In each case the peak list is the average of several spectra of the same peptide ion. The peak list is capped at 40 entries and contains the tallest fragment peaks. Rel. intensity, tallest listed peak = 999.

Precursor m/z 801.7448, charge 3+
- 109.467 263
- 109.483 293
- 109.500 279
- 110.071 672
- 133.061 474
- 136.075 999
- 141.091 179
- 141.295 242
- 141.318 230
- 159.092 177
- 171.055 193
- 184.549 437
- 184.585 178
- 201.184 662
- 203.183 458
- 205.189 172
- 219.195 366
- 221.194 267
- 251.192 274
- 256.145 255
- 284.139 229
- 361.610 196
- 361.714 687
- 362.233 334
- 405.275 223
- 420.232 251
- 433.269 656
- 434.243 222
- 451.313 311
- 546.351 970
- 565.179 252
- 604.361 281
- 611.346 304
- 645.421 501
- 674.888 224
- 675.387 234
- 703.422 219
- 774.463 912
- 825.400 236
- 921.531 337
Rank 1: [iTRAQ8plex]-GALVEFYAPWC[Carbamidomethyl]GHC[Carbamidomethyl]K[iTRAQ8plex] (near certain, 99%)
PTMs: an iTRAQ 8-plex tag on the N-terminus, carbamidomethylation on C11, carbamidomethylation on C14 and an iTRAQ 8-plex tag on K15 | Cleavages seen: 8 of 14 | Species: Arabidopsis thaliana | Order not shown by the fragments: Y7-H13
Explained peaks: imm H (110.071) | imm Y (136.075) | imm W (159.092) | PW-CO internal (256.145) | PW internal (284.139) | b1 (362.233) | a2 (405.275) | b2 (433.269) | y1 (451.313) | b3 (546.351) | y2 (611.346) | b4 (645.421) | b5 (774.463) | b6 (921.531)

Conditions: Origin (species): Arabidopsis thaliana. Fragmentation was done with HCD.